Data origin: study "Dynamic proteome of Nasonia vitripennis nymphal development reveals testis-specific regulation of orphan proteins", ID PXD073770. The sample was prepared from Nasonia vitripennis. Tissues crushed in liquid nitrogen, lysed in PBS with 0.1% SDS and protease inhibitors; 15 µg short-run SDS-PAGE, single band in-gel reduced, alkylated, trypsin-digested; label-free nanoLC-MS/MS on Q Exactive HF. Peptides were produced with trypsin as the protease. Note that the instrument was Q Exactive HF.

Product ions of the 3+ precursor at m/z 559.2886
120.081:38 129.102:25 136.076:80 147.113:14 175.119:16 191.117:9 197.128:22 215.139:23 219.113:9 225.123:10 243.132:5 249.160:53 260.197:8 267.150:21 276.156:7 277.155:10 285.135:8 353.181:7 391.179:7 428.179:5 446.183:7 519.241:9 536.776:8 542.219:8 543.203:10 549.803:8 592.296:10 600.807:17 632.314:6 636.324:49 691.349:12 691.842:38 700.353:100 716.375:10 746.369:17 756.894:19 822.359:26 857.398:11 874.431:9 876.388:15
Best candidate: YLQAQQQVEEQRR (prob. 0.99)
Mods: none; Molecular formula: C70H114N24O24; Monoisotopic mass: 1674.8438 Da; Precursor error: +0.1 ppm; Intensity explained: 54%; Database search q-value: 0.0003; From protein: Uncharacterized protein (A0A7M7TAN9); Location: 713-725; Organism: Nasonia vitripennis; Neutral mass: 1674.844 Da
Labelled peaks: 175.119 y_1, 536.776 y_8²⁺, 600.807 y_9²⁺, 636.324 y_10²⁺, 700.353 y_11²⁺, 756.894 y_12²⁺, 277.155 b_2, 592.296 y_9-NH3²⁺, 691.349 y_11-H2O²⁺, 691.842 y_11-NH3²⁺, 249.160 a_2, 136.076 immonium Y